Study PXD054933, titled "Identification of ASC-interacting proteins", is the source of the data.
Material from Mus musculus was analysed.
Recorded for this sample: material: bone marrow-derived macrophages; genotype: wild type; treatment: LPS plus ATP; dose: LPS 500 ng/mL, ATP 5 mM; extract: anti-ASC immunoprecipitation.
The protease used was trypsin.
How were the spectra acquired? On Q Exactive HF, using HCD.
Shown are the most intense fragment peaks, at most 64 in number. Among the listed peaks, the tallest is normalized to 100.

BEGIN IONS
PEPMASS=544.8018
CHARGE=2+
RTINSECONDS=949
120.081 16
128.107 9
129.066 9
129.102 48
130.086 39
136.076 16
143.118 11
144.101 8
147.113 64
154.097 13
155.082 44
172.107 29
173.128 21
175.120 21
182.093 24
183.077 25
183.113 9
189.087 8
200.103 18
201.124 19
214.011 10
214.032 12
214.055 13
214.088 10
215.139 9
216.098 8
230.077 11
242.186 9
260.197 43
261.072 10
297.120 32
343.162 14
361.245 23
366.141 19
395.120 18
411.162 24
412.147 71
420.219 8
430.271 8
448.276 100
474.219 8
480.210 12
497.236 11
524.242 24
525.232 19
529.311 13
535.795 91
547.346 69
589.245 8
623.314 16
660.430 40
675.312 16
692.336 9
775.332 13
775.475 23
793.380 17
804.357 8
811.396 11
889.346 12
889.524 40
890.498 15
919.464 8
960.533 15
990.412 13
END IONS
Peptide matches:
1. QANDLVSTLK | 99%
Modified residues: none | Molecular formula: C46H81N13O17 | Mass error: +1.6 ppm | Backbone bonds with an ion: 8 of 9 | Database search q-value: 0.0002 | Protein: Unconventional myosin-If (Myo1f, P70248) | Organism: Mus musculus | Observed mass: 1087.589 Da
Peak annotations:
129.102	y1-H2O
130.086	y1-NH3
147.113	y1
172.107	a2
182.093	b2-H2O
183.077	b2-NH3
189.087	internal ST
200.103	b2
215.139	internal TL
230.077	internal ND
242.186	y2-H2O
260.197	y2
297.120	b3-NH3
343.162	internal NDL
361.245	y3
411.162	b4-H2O
412.147	b4-NH3
448.276	y4
524.242	b5-H2O
525.232	b5-NH3
535.795	precursor-H2O^2+
547.346	y5
623.314	b6-H2O
660.430	y6
811.396	b8-H2O
960.533	y9